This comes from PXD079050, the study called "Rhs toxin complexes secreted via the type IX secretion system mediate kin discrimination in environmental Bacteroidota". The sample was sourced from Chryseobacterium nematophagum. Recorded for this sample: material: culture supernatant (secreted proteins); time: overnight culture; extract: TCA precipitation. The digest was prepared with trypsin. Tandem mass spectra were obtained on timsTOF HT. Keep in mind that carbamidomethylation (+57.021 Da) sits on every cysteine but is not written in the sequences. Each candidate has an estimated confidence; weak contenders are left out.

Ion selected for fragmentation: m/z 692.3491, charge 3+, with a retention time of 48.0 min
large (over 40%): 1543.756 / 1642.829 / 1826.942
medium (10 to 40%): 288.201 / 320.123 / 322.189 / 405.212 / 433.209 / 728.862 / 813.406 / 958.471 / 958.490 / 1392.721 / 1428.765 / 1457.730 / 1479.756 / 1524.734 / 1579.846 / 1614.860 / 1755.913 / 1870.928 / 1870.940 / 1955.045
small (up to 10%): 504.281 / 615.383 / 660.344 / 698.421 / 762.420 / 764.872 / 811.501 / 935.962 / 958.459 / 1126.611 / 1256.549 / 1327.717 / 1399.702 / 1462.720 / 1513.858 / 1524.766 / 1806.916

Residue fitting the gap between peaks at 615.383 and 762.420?
The difference is 147.037, which corresponds to methionine (M) with oxidation, residue mass 147.035.

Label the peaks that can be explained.
288.201 is y2, 320.123 is b3, 405.212 is a4, 433.209 is b4, 615.383 is y5, 698.421 is y6-CH4SO, 728.862 is y13^2+, 762.420 is y6, 811.501 is y7-CH4SO, 813.406 is y15-NH3^2+, 935.962 is y17^2+, 1126.611 is y9, 1392.721 is y13-CH4SO, 1399.702 is y12, 1479.756 is y14-CH4SO, 1543.756 is y14, 1642.829 is y15, 1755.913 is y16, 1870.928 is y17

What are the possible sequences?
1. GFDIVSGGTDNHLM(+15.99)LVDLR: 99%

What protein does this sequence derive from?
Serine hydroxymethyltransferase (glyA, A0A3M7TFI4), residues 309 to 327.